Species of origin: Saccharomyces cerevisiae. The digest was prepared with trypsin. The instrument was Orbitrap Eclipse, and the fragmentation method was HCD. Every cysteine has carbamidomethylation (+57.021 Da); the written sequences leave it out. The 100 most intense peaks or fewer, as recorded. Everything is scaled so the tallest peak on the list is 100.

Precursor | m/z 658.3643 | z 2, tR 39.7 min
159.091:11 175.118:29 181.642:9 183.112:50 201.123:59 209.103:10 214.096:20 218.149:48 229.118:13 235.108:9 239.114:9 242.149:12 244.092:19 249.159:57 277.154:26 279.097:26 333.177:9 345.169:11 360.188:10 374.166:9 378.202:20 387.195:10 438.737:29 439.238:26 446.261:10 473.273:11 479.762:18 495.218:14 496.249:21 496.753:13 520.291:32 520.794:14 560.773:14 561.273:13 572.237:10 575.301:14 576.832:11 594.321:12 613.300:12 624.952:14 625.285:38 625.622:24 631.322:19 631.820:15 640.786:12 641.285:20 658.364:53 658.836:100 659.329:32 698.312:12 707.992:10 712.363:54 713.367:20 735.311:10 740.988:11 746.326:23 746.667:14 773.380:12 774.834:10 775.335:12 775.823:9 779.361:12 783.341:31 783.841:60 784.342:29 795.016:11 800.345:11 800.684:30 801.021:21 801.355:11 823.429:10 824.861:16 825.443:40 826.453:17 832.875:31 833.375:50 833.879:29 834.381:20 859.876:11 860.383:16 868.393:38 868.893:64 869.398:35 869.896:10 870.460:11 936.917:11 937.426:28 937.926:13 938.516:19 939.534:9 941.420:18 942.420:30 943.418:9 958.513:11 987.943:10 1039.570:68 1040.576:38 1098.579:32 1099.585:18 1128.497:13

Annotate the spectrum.
y(2)-NH3 = 201.123, y(2) = 218.149, a(2) = 249.159, b(2) = 277.154, y(3) = 333.177, b(3)-H2O = 360.188, b(3) = 378.202, y(4) = 446.261, b(4)-H2O = 473.273, int HEID = 495.218, y(9)(2+) = 520.291, y(9)(2+) M+1 = 520.794, y(5) = 575.301, y(10)(2+) = 576.832, parent(2+) = 658.364, y(6) = 712.363, y(6) M+1 = 713.367, y(7) = 825.443, y(7) M+1 = 826.453, y(9) = 1039.570, y(9) M+1 = 1040.576, b(9) = 1098.579, b(9) M+1 = 1099.585

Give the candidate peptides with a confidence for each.
YLTLLHEIDAK
Assignment confidence: 99%

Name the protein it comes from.
Transcriptional regulatory protein PHO23 (PHO23, P50947), residues 28 to 38.

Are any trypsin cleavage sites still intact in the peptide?
No site was missed.

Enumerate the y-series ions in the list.
y2, y3, y4, y5, y6, y7, y9 and y10.